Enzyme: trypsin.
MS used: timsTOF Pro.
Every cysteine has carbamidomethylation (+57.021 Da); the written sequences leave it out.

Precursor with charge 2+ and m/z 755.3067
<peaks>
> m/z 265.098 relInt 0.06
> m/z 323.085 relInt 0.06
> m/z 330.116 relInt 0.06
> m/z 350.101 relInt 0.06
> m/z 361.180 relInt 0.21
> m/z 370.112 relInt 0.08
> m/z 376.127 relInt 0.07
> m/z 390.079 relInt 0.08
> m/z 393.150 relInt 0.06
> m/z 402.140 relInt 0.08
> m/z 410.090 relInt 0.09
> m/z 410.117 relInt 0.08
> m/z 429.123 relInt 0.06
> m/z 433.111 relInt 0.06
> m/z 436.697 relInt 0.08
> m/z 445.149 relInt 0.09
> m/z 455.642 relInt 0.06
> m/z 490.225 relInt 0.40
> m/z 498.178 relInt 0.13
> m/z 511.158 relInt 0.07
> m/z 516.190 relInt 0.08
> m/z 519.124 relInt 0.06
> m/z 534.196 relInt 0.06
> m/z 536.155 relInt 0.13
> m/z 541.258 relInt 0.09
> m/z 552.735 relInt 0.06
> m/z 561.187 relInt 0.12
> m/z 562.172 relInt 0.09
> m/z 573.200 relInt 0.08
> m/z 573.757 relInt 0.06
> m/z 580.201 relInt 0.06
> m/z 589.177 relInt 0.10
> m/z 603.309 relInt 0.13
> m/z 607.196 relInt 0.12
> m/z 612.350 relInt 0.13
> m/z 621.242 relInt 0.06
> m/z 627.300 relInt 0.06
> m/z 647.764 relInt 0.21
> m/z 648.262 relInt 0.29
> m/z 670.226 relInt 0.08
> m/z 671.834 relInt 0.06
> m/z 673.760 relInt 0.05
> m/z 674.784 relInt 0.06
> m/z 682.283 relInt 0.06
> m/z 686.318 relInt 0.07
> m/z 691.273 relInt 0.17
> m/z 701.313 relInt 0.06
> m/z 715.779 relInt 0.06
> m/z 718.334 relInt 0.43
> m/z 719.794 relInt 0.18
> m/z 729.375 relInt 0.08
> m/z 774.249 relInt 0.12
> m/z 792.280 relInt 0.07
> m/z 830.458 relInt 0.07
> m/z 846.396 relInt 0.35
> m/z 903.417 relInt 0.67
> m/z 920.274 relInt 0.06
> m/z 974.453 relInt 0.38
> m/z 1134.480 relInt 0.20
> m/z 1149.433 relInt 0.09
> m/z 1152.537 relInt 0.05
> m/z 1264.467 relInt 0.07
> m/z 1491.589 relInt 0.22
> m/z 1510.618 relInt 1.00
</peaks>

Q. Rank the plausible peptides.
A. AGSCCAGQDIEDAR, probability 99%

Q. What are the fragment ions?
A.
y3 361.180
b4 376.127
y4 490.225
b5 536.155
b6-H2O 589.177
y5 603.309
b6 607.196
y11++ 647.764
y11++ isotope 648.262
y12-H2O++ 682.283
y12++ 691.273
y6-NH3 701.313
y6 718.334
y13++ 719.794
b8 792.280
y7 846.396
y8 903.417
y9 974.453
y10 1134.480
b11 1149.433
b12 1264.467

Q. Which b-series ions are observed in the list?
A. b4, b5, b6, b8, b11 and b12.